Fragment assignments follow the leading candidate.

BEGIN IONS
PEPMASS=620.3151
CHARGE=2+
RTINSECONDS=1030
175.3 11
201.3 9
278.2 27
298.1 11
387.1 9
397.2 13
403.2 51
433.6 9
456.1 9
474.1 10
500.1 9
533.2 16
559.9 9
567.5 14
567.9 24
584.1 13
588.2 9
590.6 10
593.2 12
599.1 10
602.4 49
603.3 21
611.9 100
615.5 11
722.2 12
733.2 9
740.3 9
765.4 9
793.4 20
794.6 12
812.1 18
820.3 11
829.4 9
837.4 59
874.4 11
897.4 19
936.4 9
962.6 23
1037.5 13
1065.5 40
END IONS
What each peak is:
- y3 +VER, 403.2
- y7, 897.4
- b3 +RWI, 456.1
- b4 +H, 593.2
- b5 +E, 722.2
- b6 +D, 837.4
- b7 +V, 936.4
- b8 +E, 1065.5
- b6-NH3, 820.3
- a8, 1037.5
- b8++ or y8-H2O++, 533.2
Top hit: RWIHEDVER [0.99]
Formula: C54H82N18O16
Precursor error: +0.0 ppm
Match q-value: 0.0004
Precursor neutral mass: 1238.616 Da
Order not fixed by the main ion series: R1-W2

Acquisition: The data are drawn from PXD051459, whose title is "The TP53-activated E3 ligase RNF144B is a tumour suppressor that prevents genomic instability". The specimen is from Mus musculus. Sample details: material: oncogene-expressing (E1A, HRas G12V) mouse embryonic fibroblasts; genotype: control shRNA (Renilla); medium: DMEM with 10% FBS. The digestion used trypsin. The instrument was Orbitrap Eclipse, and the fragmentation method was HCD. Fragments were measured at unit resolution, so match them within 0.5 m/z.